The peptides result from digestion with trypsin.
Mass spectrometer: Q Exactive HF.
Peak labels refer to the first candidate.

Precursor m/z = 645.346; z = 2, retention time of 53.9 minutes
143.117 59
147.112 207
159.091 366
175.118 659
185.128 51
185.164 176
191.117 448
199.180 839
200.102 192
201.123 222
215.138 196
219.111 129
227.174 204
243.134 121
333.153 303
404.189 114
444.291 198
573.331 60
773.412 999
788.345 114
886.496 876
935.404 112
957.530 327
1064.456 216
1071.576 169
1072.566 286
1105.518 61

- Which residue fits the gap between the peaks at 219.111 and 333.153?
  Difference 114.042, in line with asparagine (N) (residue mass 114.043).

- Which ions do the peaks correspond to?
  175.118  y(1)
185.128  internal AI
191.117  a(2)
215.138  internal IE-CO
219.111  b(2)
243.134  internal IE
333.153  b(3)
404.189  b(4)
444.291  y(4)
573.331  y(5)
773.412  y(7)
886.496  y(8)
957.530  y(9)
1071.576  y(10)

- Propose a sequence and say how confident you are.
    AFNAIEAEGLVR, probability 99%

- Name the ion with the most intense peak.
  Identity of m/z 773.412: y(7) - the last 7 residues (EAEGLVR), charge 1+.

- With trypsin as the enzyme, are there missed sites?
  Zero.